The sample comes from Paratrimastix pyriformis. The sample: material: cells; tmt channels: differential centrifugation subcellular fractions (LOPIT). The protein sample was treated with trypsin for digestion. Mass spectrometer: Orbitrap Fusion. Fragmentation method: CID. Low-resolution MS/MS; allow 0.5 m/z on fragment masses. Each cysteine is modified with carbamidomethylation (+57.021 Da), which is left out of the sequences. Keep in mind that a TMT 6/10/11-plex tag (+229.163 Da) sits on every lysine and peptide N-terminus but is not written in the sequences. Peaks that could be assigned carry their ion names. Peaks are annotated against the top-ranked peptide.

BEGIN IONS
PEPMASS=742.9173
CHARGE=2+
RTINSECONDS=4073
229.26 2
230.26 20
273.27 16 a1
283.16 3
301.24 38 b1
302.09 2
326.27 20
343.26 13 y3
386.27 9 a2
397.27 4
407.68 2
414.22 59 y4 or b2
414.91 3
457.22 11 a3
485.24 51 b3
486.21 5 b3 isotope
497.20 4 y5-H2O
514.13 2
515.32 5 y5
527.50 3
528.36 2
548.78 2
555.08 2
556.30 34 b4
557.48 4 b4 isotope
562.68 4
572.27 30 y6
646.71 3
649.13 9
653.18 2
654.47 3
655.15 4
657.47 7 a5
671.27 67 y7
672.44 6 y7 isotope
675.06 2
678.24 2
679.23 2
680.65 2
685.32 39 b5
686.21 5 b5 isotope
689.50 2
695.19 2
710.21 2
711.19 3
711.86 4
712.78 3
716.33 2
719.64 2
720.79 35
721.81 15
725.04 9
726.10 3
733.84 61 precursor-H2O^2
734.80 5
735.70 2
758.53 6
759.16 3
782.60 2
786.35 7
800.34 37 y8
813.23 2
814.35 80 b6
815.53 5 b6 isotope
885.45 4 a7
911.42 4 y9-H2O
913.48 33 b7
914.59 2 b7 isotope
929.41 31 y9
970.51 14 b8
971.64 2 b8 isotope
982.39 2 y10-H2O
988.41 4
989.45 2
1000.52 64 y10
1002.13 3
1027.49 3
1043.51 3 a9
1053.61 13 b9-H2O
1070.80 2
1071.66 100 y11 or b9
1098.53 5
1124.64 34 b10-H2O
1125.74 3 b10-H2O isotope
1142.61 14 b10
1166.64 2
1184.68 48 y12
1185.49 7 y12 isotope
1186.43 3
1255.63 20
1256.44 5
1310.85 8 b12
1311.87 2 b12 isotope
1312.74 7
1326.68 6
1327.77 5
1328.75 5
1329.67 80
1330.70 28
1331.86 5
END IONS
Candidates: {"ALAAEEVGTAPAR": "99%"}
Calculated monoisotopic mass: 1483.8197 Da
Mass error: +0.2 ppm
Protein match: HECT E3 ubiquitin ligase (PAPYR_1323, A0ABQ8UTH5)
Location: 1927-1939
Species: Paratrimastix pyriformis
Precursor neutral mass: 1483.820 Da